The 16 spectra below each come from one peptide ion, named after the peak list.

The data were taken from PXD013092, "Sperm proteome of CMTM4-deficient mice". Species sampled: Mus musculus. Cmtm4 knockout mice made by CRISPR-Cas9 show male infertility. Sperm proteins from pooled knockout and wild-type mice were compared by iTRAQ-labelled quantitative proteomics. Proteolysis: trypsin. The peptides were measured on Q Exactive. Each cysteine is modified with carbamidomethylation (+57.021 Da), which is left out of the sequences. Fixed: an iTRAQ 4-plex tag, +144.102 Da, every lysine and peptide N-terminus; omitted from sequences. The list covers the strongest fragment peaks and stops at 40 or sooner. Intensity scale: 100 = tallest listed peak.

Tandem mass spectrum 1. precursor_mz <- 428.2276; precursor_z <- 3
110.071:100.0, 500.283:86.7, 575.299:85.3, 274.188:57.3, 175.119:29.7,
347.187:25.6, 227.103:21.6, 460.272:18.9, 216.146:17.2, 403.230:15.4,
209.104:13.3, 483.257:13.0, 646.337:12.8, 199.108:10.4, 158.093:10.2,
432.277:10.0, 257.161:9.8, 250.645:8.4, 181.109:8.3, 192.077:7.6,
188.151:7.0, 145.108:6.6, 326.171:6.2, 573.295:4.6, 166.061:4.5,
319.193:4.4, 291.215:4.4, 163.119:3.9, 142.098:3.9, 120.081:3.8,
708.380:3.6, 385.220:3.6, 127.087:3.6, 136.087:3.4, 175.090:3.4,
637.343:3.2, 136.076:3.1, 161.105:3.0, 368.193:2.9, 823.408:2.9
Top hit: AMLDAHPEVR [firm, 99%]
Modifications: only the fixed ones
Chemical formula: C52[13C]3H91N16[15N]O16S
Precursor error: -0.9 ppm
Matched intensity: 92%
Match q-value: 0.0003
Identified fragments:
H immonium 110.071
intact tag 145.108
y1-NH3 158.093
y1 175.119
internal AH-CO 181.109
a1 188.151
internal PE-CO 199.108
internal AH 209.104
b1 216.146
internal PE 227.103
y4(2+) 250.645
y2-NH3 257.161
y2 274.188
a2 319.193
internal PEV 326.171
b2 347.187
y3-H2O 385.220
y3 403.230
a3 432.277
b3 460.272
y4-NH3 483.257
y4 500.283
b4 575.299
y5 637.343
b5 646.337
y6 708.380
y7 823.408

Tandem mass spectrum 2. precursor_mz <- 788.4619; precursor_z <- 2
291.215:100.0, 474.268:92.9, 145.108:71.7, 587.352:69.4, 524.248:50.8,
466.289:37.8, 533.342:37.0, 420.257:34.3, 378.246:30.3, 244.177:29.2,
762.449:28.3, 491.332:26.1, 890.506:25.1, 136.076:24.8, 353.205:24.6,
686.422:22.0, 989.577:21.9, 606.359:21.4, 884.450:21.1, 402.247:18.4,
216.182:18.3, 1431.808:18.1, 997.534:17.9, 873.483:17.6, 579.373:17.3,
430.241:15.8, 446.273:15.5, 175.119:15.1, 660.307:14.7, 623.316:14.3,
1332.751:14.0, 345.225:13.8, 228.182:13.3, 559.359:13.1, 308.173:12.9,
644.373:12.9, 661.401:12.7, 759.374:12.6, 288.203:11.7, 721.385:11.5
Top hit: VTELVQTQLEK [firm, 99%]
Modifications: only the fixed ones
Chemical formula: C64[13C]6H122N16[15N]2O22
Precursor error: -1.9 ppm
Matched intensity: 62%
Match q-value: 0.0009
Identified fragments:
intact tag 145.108
a1 216.182
b1 244.177
y1 291.215
b2 345.225
y2-H2O 402.247
y2 420.257
a3 446.273
b3 474.268
y3 533.342
a4 559.359
b4 587.352
y4-NH3 644.373
y4 661.401
b5 686.422
y5 762.449
y6-NH3 873.483
y6 890.506
y7 989.577
y10 1332.751

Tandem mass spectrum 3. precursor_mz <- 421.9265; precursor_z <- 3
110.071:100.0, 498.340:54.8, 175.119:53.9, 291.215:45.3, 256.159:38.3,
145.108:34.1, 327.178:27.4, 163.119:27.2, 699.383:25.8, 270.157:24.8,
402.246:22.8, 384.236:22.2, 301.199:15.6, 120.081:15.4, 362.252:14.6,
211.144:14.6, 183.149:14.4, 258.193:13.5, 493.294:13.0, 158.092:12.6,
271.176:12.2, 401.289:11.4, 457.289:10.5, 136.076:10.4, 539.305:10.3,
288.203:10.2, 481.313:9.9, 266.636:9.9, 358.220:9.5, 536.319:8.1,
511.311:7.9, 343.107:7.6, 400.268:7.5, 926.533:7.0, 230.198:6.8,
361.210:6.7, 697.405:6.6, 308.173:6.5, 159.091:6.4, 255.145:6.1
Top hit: GVTHNIPLLR [firm, 99%]
Modifications: only the fixed ones
Chemical formula: C54[13C]3H98N17[15N]O14
Precursor error: -0.3 ppm
Matched intensity: 60%
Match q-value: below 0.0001
Identified fragments:
H immonium 110.071
intact tag 145.108
y1-NH3 158.092
y1 175.119
internal IP-CO 183.149
internal IP 211.144
b4(2+) 270.157
y2-NH3 271.176
y2 288.203
b2 301.199
b5(2+) 327.178
b3-H2O 384.236
y3 401.289
b3 402.246
y4-NH3 481.313
y4 498.340
a4 511.311
b4 539.305

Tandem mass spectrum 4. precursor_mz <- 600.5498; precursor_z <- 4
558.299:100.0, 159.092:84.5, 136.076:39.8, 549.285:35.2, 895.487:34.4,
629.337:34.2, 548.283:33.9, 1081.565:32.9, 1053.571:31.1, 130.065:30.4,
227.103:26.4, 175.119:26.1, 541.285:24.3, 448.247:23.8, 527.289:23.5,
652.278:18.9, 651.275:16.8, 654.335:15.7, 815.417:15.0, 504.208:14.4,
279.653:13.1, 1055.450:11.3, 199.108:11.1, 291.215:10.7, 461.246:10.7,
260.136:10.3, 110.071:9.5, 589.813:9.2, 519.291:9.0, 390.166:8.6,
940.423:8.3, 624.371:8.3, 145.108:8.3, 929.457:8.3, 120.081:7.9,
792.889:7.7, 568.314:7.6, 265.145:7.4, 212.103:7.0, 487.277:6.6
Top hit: RHGETLGWPEYNWAPNTAR [firm, 99%]
Modifications: only the fixed ones
Chemical formula: C105[13C]3H155N32[15N]O30
Precursor error: +0.5 ppm
Matched intensity: 71%
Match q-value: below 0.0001
Identified fragments:
H immonium 110.071
Y immonium 136.076
intact tag 145.108
W immonium 159.092
y1 175.119
internal PE-CO 199.108
internal PN 212.103
internal PE 227.103
y5(2+) 279.653
internal PEY 390.166
b7(2+) 448.247
y4 461.246
internal PEYN 504.208
b8(2+) 541.285
y5 558.299
b9(2+) 589.813
y6 629.337
b10(2+) 654.335
b12(2+) 792.889
y7 815.417
b7 895.487
y8 929.457
a8 1053.571
b8 1081.565

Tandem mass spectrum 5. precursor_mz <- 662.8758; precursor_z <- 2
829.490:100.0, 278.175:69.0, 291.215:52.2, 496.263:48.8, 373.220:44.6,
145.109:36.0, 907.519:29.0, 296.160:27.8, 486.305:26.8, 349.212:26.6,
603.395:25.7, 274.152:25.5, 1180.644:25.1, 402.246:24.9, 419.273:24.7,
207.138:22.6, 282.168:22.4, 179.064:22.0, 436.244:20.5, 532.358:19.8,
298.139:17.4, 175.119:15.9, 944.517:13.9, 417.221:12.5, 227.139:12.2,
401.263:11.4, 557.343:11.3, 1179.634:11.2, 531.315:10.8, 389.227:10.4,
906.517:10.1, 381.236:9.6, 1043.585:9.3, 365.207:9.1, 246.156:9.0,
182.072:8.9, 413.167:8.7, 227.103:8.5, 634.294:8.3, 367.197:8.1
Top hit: HVDPEALQK [firm, 99%]
Modifications: only the fixed ones
Chemical formula: C53[13C]6H97N15[15N]2O17
Precursor error: -1.5 ppm
Matched intensity: 47%
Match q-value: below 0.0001
Identified fragments:
intact tag 145.109
b1 282.168
y1 291.215
internal PEA 298.139
b2 381.236
y2-H2O 401.263
y2-NH3 402.246
internal DPEA 413.167
y2 419.273
b3 496.263
y3 532.358
y4 603.395
y6 829.490
y7 944.517
y8 1043.585

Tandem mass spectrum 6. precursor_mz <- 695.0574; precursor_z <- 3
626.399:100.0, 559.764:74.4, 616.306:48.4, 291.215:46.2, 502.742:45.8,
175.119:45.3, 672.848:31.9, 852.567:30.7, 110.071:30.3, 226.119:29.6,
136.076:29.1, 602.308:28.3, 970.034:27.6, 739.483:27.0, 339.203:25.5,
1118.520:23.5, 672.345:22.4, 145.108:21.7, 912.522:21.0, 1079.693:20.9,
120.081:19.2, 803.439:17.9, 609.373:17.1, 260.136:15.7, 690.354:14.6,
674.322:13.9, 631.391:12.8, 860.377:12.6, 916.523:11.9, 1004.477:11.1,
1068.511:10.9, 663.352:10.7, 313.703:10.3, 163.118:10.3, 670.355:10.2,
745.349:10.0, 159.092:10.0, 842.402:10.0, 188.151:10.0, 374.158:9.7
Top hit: DSTSRPTDNILIPQLIR [good, 90%]
Modifications: only the fixed ones
Chemical formula: C87[13C]3H155N26[15N]O29
Precursor error: -2.5 ppm
Matched intensity: 63%
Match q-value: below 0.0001
Identified fragments:
intact tag 145.108
y1 175.119
internal PQ 226.119
b1 260.136
y5(2+) 313.703
internal IPQ 339.203
b8(2+) 502.742
b9(2+) 559.764
y5-NH3 609.373
b10(2+) 616.306
y5 626.399
b11(2+) 672.848
b5-NH3 674.322
y6 739.483
y7 852.567
y16(2+) 912.522
b8 1004.477
y9 1079.693
b9 1118.520

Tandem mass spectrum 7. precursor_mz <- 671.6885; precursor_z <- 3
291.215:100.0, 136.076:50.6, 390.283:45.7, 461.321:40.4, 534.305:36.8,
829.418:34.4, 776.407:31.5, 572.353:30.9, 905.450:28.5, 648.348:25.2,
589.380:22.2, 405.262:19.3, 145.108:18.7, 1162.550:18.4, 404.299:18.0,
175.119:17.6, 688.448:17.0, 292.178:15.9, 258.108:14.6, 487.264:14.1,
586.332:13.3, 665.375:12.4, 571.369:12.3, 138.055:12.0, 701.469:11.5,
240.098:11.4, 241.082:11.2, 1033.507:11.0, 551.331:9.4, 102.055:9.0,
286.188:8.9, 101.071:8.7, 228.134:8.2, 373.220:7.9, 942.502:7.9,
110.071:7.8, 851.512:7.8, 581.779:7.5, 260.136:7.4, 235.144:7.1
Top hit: FLENQEQEYVQAVK [firm, 99%]
Modifications: only the fixed ones
Chemical formula: C85[13C]6H141N21[15N]2O28
Precursor error: -1.1 ppm
Matched intensity: 74%
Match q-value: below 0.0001
Identified fragments:
Q immonium 101.071
E immonium 102.055
Y immonium 136.076
intact tag 145.108
internal VQ 228.134
internal QE-H2O 240.098
internal QE 258.108
y1 291.215
b1 292.178
y2 390.283
b2 405.262
y3 461.321
b3 534.305
y4-H2O 571.369
y4-NH3 572.353
y4 589.380
b4 648.348
y5 688.448
b5 776.407
y6 851.512
b6 905.450
b7 1033.507
b8 1162.550

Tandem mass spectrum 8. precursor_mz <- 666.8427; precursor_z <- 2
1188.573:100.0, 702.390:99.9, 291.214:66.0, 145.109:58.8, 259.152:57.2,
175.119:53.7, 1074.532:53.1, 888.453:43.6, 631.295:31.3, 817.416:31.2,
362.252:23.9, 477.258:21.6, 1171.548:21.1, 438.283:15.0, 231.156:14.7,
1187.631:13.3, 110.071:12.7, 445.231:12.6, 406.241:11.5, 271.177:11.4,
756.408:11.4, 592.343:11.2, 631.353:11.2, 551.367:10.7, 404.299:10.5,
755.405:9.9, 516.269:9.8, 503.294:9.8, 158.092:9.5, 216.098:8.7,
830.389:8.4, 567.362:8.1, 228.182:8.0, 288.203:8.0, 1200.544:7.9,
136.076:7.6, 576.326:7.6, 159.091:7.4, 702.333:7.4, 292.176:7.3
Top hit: NWADAQSQLR [firm, 99%]
Modifications: only the fixed ones
Chemical formula: C54[13C]3H89N18[15N]O18
Precursor error: +0.3 ppm
Matched intensity: 59%
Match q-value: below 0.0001
Identified fragments:
intact tag 145.109
y1-NH3 158.092
W immonium 159.091
y1 175.119
internal QS 216.098
a1 231.156
b1 259.152
y2-NH3 271.177
y2 288.203
b2 445.231
y4 503.294
b3 516.269
b4 631.295
y5 631.353
b5 702.333
y6 702.390
y7 817.416
b6 830.389
y8 888.453
y9 1074.532

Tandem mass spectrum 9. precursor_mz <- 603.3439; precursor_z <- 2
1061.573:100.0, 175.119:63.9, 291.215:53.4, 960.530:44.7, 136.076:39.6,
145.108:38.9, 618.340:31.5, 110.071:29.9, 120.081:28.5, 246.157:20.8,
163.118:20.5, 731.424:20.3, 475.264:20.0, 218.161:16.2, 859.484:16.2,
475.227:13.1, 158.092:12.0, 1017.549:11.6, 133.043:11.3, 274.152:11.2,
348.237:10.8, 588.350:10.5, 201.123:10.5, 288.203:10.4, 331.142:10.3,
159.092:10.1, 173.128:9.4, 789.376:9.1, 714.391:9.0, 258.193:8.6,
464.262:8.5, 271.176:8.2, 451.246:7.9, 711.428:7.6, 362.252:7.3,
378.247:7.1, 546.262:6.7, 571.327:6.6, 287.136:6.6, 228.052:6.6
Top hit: TTQIGCLLR [firm, 99%]
Modifications: only the fixed ones
Chemical formula: C48[13C]3H92N15[15N]O15S
Precursor error: +1.1 ppm
Matched intensity: 45%
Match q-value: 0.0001
Identified fragments:
C(cam) immonium 133.043
intact tag 145.108
y1-NH3 158.092
y1 175.119
a1 218.161
b1 246.157
y2-NH3 271.176
y2 288.203
internal IGC 331.142
b3 475.264
b4-NH3 571.327
b4 588.350
y5 618.340
y6-NH3 714.391
y6 731.424
y7 859.484
y8 960.530

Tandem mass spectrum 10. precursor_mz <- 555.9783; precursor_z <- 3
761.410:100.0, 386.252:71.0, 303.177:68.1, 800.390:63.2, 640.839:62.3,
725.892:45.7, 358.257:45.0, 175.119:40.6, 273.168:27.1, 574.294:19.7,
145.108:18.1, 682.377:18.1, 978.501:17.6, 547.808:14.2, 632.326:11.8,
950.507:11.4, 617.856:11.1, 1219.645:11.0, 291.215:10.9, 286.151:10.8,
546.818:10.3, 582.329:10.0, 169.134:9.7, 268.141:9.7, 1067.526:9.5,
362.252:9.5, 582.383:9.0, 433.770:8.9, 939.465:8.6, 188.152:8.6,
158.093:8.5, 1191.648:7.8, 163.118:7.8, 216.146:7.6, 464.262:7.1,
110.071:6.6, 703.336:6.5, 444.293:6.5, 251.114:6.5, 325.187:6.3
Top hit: AGLPVQRPEAAEQR [firm, 99%]
Modifications: only the fixed ones
Chemical formula: C68[13C]3H120N23[15N]O22
Precursor error: +3.0 ppm
Matched intensity: 70%
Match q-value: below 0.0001
Identified fragments:
intact tag 145.108
y1-NH3 158.093
y1 175.119
a1 188.152
b1 216.146
b2 273.168
y2-NH3 286.151
y2 303.177
internal PVQ 325.187
a3 358.257
b3 386.252
b7(2+) 433.770
b9(2+) 546.818
y5 574.294
b11(2+) 617.856
y11-NH3(2+) 632.326
y11(2+) 640.839
b12(2+) 682.377
y6 703.336
y13(2+) 725.892
y7 800.390
y8-NH3 939.465
y9-NH3 1067.526

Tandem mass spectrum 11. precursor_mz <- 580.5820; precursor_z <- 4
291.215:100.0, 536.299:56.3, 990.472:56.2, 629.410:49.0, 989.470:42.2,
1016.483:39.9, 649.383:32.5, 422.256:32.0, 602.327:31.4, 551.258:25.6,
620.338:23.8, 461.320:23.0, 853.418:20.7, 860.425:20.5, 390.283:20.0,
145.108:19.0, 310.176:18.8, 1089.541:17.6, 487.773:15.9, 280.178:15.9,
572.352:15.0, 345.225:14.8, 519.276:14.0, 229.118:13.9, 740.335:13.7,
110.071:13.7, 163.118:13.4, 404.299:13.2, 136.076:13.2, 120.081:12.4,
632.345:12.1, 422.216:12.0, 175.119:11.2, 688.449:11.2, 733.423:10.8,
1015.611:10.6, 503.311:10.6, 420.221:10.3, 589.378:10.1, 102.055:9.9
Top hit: TSSVTLQTITAQNAAVQAVK [good, 90%]
Modifications: only the fixed ones
Chemical formula: C94[13C]6H175N27[15N]2O33
Precursor error: -2.6 ppm
Matched intensity: 30%
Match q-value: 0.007
Identified fragments:
intact tag 145.108
y1 291.215
y2 390.283
b3 420.221
y3 461.320
y4-NH3 572.352
y4 589.378
b5-H2O 602.327
b5 620.338
y5 688.449
b6 733.423

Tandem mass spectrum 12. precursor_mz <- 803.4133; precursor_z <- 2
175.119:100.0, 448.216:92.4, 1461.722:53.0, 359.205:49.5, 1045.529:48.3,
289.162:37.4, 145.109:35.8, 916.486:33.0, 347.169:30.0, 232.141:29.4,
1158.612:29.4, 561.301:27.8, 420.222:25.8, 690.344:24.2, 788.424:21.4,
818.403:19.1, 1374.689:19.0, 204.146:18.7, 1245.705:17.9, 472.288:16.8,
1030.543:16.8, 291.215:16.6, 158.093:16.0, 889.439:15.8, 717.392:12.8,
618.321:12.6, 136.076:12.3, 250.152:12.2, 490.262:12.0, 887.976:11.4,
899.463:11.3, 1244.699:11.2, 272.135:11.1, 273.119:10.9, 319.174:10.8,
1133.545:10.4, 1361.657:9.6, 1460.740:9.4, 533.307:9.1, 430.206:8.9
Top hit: SSEIEQAVQSLDR [firm, 99%]
Modifications: only the fixed ones
Chemical formula: C63[13C]3H112N19[15N]O26
Precursor error: -0.4 ppm
Matched intensity: 68%
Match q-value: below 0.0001
Identified fragments:
intact tag 145.109
y1-NH3 158.093
y1 175.119
a1 204.146
b1 232.141
y2-H2O 272.135
y2-NH3 273.119
b2 319.174
a3 420.222
b3-H2O 430.206
b3 448.216
y4 490.262
a4 533.307
b4 561.301
y5 618.321
b5 690.344
y6 717.392
y7 788.424
b6 818.403
b7 889.439
y8-NH3 899.463
y8 916.486
y9 1045.529
y10 1158.612
y12 1374.689

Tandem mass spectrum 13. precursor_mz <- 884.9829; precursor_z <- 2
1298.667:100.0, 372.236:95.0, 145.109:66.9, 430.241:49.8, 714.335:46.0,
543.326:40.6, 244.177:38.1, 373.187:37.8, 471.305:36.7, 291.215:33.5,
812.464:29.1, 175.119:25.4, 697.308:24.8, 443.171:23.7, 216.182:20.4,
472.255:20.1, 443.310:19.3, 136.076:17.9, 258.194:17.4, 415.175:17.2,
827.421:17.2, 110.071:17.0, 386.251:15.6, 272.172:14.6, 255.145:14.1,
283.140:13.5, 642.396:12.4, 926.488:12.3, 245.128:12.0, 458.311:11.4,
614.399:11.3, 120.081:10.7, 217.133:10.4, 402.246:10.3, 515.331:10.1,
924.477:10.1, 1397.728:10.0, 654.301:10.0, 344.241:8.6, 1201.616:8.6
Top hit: VQVPFQVLPGQCPR [firm, 99%]
Modifications: only the fixed ones
Chemical formula: C77[13C]3H129N22[15N]O20S
Precursor error: -3.6 ppm
Matched intensity: 70%
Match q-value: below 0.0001
Identified fragments:
F immonium 120.081
intact tag 145.109
y1 175.119
a1 216.182
internal PF-CO 217.133
b1 244.177
internal PF 245.128
y2-NH3 255.145
y2 272.172
internal PGQ 283.140
a2 344.241
b2 372.236
internal PFQ 373.187
y3-NH3 415.175
internal PGQC 443.171
a3 443.310
b3 471.305
internal QVPF 472.255
y6-NH3 697.308
y6 714.335
y7 827.421
y8 926.488
y10 1201.616
y11 1298.667
y12 1397.728

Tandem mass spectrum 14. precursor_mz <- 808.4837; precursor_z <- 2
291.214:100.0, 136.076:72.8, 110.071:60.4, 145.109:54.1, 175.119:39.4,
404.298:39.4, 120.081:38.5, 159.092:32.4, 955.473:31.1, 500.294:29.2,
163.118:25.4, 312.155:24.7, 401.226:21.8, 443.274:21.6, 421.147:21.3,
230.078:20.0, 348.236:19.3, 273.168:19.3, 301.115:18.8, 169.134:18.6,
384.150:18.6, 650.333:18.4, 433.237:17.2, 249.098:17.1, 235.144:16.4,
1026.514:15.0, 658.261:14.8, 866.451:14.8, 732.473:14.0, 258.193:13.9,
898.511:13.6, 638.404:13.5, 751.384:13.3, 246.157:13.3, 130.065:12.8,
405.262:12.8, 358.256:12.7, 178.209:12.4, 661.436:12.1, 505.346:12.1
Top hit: LGQLNIDISNIK [good, 90%]
Modifications: only the fixed ones
Chemical formula: C66[13C]6H126N18[15N]2O21
Precursor error: -1.2 ppm
Matched intensity: 24%
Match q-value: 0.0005
Identified fragments:
intact tag 145.109
b1 258.193
y1 291.214
y2 404.298
b3 443.274
b7 898.511

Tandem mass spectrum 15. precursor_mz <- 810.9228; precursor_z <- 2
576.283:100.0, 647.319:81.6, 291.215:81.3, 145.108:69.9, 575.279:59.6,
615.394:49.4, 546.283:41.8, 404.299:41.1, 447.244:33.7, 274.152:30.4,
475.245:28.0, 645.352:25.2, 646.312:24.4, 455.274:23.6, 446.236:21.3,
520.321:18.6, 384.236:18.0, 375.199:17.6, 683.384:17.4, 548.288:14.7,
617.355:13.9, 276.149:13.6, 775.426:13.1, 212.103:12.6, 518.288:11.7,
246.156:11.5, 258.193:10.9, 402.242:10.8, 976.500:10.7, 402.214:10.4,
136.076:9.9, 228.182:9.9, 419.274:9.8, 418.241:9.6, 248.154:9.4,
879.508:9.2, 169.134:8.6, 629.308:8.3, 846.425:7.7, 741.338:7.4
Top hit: IGCAVSNCPNLK [firm, 99%]
Modifications: only the fixed ones
Chemical formula: C62[13C]6H117N19[15N]2O20S2
Precursor error: -3.5 ppm
Matched intensity: 40%
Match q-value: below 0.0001
Identified fragments:
intact tag 145.108
b1 258.193
y1 291.215
y2 404.299
b3 475.245
a4 518.288
b4 546.283
y4 615.394
a5 617.355
b5 645.352
y5 775.426
b7 846.425
y7 976.500

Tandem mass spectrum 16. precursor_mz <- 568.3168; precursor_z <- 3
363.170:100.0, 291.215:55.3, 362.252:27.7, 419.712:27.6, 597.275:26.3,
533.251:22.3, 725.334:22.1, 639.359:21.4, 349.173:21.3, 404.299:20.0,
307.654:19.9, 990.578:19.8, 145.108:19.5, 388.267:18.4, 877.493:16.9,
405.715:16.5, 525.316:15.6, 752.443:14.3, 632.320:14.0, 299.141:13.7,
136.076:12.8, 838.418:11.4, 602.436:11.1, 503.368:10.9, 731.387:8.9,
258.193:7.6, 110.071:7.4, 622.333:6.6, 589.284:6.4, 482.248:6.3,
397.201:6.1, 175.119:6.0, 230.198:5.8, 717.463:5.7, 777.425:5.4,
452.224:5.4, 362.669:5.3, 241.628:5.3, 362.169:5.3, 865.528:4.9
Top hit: AEHDQLLLNYAK [firm, 99%]
Modifications: only the fixed ones
Chemical formula: C71[13C]6H123N19[15N]2O22
Precursor error: -0.5 ppm
Matched intensity: 61%
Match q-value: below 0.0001
Identified fragments:
H immonium 110.071
Y immonium 136.076
intact tag 145.108
b3(2+) 241.628
y1 291.215
b4(2+) 299.141
y2 362.252
b5(2+) 363.170
b6(2+) 419.712
b3 482.248
y3 525.316
b4 597.275
y4-NH3 622.333
y4 639.359
b5 725.334
y5 752.443
b6 838.418
y6 865.528